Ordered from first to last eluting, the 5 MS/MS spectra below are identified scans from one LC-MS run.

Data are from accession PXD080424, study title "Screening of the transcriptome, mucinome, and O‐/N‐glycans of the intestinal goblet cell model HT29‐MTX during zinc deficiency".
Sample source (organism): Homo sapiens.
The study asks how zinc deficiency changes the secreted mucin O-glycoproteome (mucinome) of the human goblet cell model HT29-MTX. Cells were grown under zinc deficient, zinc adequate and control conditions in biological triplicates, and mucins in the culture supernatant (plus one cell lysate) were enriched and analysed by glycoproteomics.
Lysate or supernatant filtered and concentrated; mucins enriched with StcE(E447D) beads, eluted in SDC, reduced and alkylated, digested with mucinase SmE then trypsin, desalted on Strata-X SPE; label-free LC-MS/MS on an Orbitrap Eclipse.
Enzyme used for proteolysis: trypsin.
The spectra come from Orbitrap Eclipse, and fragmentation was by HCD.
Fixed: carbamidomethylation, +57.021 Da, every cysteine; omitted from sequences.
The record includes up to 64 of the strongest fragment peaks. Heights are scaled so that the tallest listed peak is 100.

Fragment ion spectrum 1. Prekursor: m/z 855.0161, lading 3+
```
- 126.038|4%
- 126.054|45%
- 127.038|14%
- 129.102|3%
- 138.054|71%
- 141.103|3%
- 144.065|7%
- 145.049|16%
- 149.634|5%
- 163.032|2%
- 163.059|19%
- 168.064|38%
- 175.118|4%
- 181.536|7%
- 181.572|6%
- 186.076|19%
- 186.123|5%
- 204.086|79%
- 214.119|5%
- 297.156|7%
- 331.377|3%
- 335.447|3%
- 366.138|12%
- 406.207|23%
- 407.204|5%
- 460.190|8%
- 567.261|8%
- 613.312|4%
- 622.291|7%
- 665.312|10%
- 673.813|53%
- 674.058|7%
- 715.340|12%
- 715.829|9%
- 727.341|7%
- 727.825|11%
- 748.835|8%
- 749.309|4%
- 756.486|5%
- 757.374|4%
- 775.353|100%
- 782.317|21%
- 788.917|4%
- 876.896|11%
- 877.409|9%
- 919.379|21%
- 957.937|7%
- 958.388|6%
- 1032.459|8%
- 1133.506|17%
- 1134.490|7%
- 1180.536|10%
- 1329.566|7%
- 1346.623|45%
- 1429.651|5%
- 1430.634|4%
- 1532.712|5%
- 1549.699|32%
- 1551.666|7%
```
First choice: N[+1216.4229]VTLHCTDGSSR [good]
Error: -0.3 ppm | Cleavages seen: 7 of 11
Fragment matches:
175.118  y1
406.207  y4
622.291  y6
782.317  y7
919.379  y8
460.190  y8(2+)
1032.459  y9
1133.506  y10
567.261  y10(2+)
214.119  b2
297.156  b3-H2O
186.123  a2
138.054  oxonium HexNAc fragment
144.065  oxonium HexNAc fragment
168.064  oxonium HexNAc-2H2O
186.076  oxonium HexNAc-H2O
204.086  oxonium HexNAc
366.138  oxonium HexHexNAc
673.813  Y0(2+)
775.353  Y1(2+)
876.896  Y2(2+)
1346.623  Y0
1549.699  Y1

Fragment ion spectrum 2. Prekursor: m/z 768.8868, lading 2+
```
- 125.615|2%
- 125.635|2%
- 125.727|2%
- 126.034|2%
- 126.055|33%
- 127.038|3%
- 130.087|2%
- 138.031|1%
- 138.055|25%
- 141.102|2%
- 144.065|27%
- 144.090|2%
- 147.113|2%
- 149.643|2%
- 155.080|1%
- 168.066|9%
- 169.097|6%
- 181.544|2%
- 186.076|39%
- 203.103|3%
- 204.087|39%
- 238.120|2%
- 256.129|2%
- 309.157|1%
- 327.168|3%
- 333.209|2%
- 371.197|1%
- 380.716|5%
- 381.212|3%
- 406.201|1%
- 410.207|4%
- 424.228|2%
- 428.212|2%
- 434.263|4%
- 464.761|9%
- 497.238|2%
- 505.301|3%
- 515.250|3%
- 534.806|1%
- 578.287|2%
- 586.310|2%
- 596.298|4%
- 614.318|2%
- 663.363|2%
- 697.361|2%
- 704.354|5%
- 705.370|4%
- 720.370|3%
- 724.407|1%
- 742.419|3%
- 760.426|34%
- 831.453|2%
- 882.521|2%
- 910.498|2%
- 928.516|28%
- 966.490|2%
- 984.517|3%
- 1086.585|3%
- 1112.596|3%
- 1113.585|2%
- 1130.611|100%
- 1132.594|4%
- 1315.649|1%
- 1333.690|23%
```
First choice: TTPAPGTATSVK, carrying O-linked sugar of composition HexNAc2 (+406.159 Da) at an undetermined site [good]
Fragment matches:
147.113  y1
333.209  y3
434.263  y4
505.301  y5
663.363  y7
760.426  y8
380.716  y8(2+)
831.453  y9
928.516  y10
464.761  y10(2+)
203.103  b2
371.197  b4
697.361  b8
984.517  b11
130.087  y1-NH3
742.419  y8-H2O
910.498  y10-H2O
966.490  b11-H2O
138.055  oxonium HexNAc fragment
144.065  oxonium HexNAc fragment
168.066  oxonium HexNAc-2H2O
186.076  oxonium HexNAc-H2O
204.087  oxonium HexNAc
1130.611  Y0
1333.690  Y1
141.102  int PA-CO
169.097  int PA
238.120  int PGT-H2O
256.129  int PGT
327.168  int APGT
515.250  int PGTATS

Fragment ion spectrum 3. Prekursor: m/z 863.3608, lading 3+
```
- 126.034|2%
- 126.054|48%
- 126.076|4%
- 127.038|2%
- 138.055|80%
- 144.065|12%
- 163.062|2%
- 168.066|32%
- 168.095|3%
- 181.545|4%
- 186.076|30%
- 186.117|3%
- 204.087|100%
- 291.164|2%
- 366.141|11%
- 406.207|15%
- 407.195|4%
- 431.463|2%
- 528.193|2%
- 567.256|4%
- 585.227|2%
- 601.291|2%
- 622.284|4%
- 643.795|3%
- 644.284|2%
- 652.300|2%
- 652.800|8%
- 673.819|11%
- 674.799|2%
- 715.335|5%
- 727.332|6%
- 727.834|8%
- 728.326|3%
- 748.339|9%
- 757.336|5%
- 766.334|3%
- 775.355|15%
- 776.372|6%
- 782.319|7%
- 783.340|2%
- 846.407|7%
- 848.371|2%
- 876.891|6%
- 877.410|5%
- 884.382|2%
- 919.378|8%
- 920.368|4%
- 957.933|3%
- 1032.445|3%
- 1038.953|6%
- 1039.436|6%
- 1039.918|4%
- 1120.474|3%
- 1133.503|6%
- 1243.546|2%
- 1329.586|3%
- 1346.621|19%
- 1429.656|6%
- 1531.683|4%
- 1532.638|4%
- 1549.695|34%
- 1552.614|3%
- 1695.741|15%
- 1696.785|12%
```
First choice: N[+1241.4545]VTLHCTDGSSR [good]
Error: +0.6 ppm | Cleavages seen: 6 of 11
Fragment matches:
406.207  y4
622.284  y6
782.319  y7
919.378  y8
1032.445  y9
1133.503  y10
567.256  y10(2+)
138.055  oxonium HexNAc fragment
144.065  oxonium HexNAc fragment
168.066  oxonium HexNAc-2H2O
186.076  oxonium HexNAc-H2O
204.087  oxonium HexNAc
366.141  oxonium HexHexNAc
528.193  oxonium Hex2HexNAc
673.819  Y0(2+)
775.355  Y1(2+)
848.371  Y1+Fuc(2+)
876.891  Y2(2+)
957.933  Y3(2+)
1038.953  Y4(2+)
1346.621  Y0
1549.695  Y1
1695.741  Y1+Fuc

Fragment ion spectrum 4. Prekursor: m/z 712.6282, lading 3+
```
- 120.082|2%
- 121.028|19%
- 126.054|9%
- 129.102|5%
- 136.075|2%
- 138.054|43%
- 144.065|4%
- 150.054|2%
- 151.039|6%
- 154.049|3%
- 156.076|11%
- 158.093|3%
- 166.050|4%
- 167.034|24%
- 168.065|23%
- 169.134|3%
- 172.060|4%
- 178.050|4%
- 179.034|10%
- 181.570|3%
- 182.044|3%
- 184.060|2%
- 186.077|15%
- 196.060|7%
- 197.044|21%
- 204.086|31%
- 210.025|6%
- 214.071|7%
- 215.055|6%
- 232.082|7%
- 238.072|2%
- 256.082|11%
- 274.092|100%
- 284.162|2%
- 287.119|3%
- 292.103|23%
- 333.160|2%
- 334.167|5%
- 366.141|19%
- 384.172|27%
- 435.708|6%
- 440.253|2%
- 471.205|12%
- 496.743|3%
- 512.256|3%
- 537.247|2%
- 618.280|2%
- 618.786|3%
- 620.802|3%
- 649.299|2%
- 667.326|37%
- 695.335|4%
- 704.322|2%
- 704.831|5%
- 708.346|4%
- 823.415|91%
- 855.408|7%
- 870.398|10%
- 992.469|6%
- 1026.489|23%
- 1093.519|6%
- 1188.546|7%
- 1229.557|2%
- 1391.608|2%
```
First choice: GVPVS[+1312.4552]PMH [good]
Error: +0.8 ppm | Cleavages seen: 5 of 7
Fragment matches:
156.076  y1
287.119  y2
384.172  y3
471.205  y4
667.326  y6
334.167  y6(2+)
440.253  b5
129.102  a2
138.054  oxonium HexNAc fragment
144.065  oxonium HexNAc fragment
168.065  oxonium HexNAc-2H2O
186.077  oxonium HexNAc-H2O
204.086  oxonium HexNAc
274.092  oxonium NeuAc-H2O
292.103  oxonium NeuAc
366.141  oxonium HexHexNAc
823.415  Y0
1026.489  Y1
284.162  int PVS
512.256  int PVSPM

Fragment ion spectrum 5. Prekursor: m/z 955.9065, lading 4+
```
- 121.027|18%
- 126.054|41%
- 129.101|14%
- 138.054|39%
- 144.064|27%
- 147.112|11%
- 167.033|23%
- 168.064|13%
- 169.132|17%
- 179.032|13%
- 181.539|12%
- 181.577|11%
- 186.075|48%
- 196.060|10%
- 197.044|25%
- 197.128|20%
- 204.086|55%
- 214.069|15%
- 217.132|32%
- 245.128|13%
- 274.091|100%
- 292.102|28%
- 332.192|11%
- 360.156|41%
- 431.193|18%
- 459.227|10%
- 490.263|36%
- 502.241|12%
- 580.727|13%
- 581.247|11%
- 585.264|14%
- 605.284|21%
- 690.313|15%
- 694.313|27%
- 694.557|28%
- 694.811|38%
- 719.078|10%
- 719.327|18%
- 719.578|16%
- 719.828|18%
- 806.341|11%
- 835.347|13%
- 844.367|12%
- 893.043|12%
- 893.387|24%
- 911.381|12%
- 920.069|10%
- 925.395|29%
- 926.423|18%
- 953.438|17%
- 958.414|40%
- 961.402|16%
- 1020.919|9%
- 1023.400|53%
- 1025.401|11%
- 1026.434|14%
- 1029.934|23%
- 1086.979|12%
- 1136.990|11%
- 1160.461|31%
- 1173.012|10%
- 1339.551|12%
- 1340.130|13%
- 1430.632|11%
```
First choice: VPFDAATLHTSTAMAAQHGMDDDGTGQK, carrying O-linked sugar of composition HexNAc1Hex1NeuAc2 (+947.323 Da) at an undetermined site [good]
Fragment matches:
147.112  y1
332.192  y3
490.263  y5
605.284  y6
835.347  y8
1023.400  y10
1160.461  y11
580.727  y11(2+)
961.402  y19(2+)
1029.934  y20(2+)
1136.990  y22(2+)
893.043  y26(3+)
925.395  y27(3+)
694.313  y27(4+)
197.128  b2
459.227  b4
129.101  y1-H2O
1020.919  y20-H2O(2+)
169.132  a2
138.054  oxonium HexNAc fragment
144.064  oxonium HexNAc fragment
168.064  oxonium HexNAc-2H2O
186.075  oxonium HexNAc-H2O
204.086  oxonium HexNAc
274.091  oxonium NeuAc-H2O
292.102  oxonium NeuAc
719.078  Y0(4+)
958.414  Y0(3+)
217.132  int PF-CO
245.128  int PF
360.156  int PFD
431.193  int PFDA
694.557  y27(4+) M+1
694.811  y27(4+) M+2
719.327  Y0(4+) M+1
719.578  Y0(4+) M+2
719.828  Y0(4+) M+3